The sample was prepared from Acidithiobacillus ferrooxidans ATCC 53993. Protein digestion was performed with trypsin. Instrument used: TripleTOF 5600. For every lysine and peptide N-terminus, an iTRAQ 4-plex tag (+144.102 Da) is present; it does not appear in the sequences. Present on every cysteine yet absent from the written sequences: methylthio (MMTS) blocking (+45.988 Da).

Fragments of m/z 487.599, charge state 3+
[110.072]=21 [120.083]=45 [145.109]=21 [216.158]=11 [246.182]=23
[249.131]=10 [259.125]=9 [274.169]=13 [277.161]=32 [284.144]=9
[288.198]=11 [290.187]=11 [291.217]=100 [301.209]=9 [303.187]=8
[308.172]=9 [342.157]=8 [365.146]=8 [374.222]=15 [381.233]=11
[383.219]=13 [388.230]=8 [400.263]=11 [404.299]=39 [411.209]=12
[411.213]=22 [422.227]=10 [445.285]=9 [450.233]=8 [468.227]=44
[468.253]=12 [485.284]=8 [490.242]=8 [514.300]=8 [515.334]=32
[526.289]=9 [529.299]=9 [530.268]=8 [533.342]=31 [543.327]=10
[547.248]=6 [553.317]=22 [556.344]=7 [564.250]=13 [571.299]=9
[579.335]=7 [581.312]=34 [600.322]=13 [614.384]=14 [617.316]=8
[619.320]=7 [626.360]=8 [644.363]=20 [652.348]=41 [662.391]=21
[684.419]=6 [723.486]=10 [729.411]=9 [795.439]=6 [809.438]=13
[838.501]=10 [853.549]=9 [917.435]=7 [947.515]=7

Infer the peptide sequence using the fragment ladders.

The precursor at m/z 487.599, charge 3+, has a neutral mass of 1459.775 Da.

Reading the y ions from the C-terminus, with water plus a proton (19.018) as the start:
y1 291.217: +272.199 = K(+144.10)
y2 404.299: +113.082 = L/I
y3 533.342: +129.043 = E
y4 662.391: +129.049 = E
From the last y ion to the intact peptide (MH+): 798.39 = a gap, left open

Here is the b series, read from the N-terminus and starting from a proton (1.007):
b2 411.209: +410.202 = a gap that may be E + H, after taking off the terminal +144.10 (this step gives no order)
b3 468.227: +57.018 = G
b4 581.312: +113.085 = L/I
b5 652.348: +71.036 = A

The complement of y 662.391 lies 147.05 from b 652.348: F

That gives (410.202 Da)GLAFEELK; these steps do not settle the rest. Mass does not tell L from I, so L stands for either.

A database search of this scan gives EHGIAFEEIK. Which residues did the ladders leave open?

The gap of 410.202 is (itraq4)-EH, calculated 410.204.
Its calculated mass is 1459.791 Da, and the precursor gives 1459.775.

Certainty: very high, 99%
Fragment ions:
291.217 → y1
120.083 → imm(F)
468.227 → b3
652.348 → b5
404.299 → y2
581.312 → b4
515.334 → y3-H2O
533.342 → y3
553.317 → a4
110.072 → imm(H)
662.391 → y4
145.109 → whole tag
644.363 → y4-H2O
383.219 → a2
809.438 → y5
411.209 → b2
308.172 → internal HGI